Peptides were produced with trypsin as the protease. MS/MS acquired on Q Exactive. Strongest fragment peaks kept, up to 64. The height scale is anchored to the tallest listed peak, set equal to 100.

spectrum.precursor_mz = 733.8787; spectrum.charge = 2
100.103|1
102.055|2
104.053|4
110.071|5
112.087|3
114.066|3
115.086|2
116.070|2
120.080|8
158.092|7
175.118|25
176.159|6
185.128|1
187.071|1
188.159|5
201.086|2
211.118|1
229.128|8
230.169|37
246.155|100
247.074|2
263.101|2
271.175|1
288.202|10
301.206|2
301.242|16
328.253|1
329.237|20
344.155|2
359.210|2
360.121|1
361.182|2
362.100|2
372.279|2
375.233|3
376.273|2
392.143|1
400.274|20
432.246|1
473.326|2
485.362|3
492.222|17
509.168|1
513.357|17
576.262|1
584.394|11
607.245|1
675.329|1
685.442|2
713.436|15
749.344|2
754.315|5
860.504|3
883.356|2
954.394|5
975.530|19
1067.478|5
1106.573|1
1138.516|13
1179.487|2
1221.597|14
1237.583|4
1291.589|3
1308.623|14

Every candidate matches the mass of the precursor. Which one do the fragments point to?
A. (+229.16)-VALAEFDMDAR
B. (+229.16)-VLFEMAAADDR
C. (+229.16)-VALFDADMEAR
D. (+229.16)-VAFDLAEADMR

(A)

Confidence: firm
Matched peaks:
  175.118 y1
  246.155 y2
  361.182 y3
  492.222 y4
  607.245 y5
  754.315 y6
  883.356 y7
  954.394 y8
  1067.478 y9
  1138.516 y10
  329.237 b1
  400.274 b2
  513.357 b3
  584.394 b4
  713.436 b5
  860.504 b6
  975.530 b7
  1106.573 b8
  1221.597 b9
  158.092 y1-NH3
  229.128 y2-NH3
  344.155 y3-NH3
  301.242 a1
  372.279 a2
  485.362 a3
  685.442 a5
  185.128 AL internal
  187.071 DA internal
  201.086 AE internal
  247.074 DM internal
  263.101 FD internal
  362.100 DMD internal
  392.143 EFD internal
  509.168 FDMD internal
  102.055 imm E
  104.053 imm M
  112.087 imm R-NH3
  120.080 imm F
  230.169 tag ion